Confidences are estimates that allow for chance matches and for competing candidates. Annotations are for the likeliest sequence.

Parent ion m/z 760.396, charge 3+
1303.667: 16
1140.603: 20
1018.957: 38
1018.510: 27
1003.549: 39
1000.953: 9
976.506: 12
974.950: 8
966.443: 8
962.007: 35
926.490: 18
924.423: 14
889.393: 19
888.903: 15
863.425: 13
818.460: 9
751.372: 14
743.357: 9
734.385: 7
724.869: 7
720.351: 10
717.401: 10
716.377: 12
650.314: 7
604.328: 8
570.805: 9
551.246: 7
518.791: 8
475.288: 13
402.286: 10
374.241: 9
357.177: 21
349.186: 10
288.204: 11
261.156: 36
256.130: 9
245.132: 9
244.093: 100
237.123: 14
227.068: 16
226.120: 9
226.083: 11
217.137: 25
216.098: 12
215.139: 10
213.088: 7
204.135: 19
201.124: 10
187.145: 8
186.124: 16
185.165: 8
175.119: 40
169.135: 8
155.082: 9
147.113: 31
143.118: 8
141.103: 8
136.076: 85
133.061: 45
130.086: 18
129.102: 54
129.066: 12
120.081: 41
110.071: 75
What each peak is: 147.113: y1 +K; 204.135: y2 +G; 261.156: y3 +G; 374.241: y4 +L; 475.288: y5 +T; 604.328: y6 +E; 818.460: y8 +TL; 1003.549: y10 +GQ; 1140.603: y11 +H; 570.805: y11²⁺; 1303.667: y12 +Y; 926.490: y16²⁺; 962.007: y17²⁺ +A; 244.093: b2 +DQ; 357.177: b3 +L; 863.425: b7; 976.506: b8 +L; 129.102: y1-H2O; 130.086: y1-NH3; 186.124: y2-H2O; 226.083: b2-H2O; 227.068: b2-NH3; 216.098: a2; 187.145: internal TL-CO; 215.139: internal TL; 349.186: internal K[Carbamidomethyl]Y; 110.071: immonium H; 136.076: immonium Y
What it could be:
1. DQLASK[Carbamidomethyl]YLYHGQTLETLGGK - moderate, 70%
2. something unlisted - very low, 30%
Observed mass: 2278.166 Da

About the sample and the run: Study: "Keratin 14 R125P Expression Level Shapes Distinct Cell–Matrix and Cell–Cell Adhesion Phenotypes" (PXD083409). The material is from Homo sapiens. Experimental condition: material: integrin adhesion complexes from keratinocytes; time: 72 h culture; extract: DTBP-crosslinked integrin adhesion complex isolation, in-gel trypsin digestion. Enzymatic digestion was performed using trypsin. Acquisition was done on Q Exactive HF.